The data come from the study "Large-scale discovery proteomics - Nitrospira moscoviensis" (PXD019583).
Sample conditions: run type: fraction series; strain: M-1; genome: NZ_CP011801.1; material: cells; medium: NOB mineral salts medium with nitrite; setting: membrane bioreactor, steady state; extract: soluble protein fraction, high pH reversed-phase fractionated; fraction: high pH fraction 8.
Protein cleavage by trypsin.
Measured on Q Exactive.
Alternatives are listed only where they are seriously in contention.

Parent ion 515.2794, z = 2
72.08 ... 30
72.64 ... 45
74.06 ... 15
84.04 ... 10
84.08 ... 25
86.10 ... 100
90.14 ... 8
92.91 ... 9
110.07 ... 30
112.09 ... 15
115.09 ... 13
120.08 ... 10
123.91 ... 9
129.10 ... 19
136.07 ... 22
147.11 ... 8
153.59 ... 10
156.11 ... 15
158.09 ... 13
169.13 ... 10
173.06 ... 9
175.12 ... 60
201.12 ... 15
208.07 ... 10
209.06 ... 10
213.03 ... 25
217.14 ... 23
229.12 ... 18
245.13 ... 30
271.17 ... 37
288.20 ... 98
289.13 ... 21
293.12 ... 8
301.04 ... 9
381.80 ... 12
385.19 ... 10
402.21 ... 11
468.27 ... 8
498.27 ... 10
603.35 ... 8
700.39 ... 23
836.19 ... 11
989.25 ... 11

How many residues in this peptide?
9 amino acid residues.

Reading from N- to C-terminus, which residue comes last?
Arginine, i.e. R.

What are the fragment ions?
72.08 Imm-V, 74.06 Imm-T, 86.10 Imm-L/I, 112.09 Imm-R-NH3, 158.09 y1-NH3, 175.12 y1, 201.12 a2, 229.12 b2, 271.17 y2-NH3, 288.20 y2, 603.35 y5, 700.39 y6

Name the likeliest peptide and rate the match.
* LDTPVTDIR	high

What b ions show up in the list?
b2.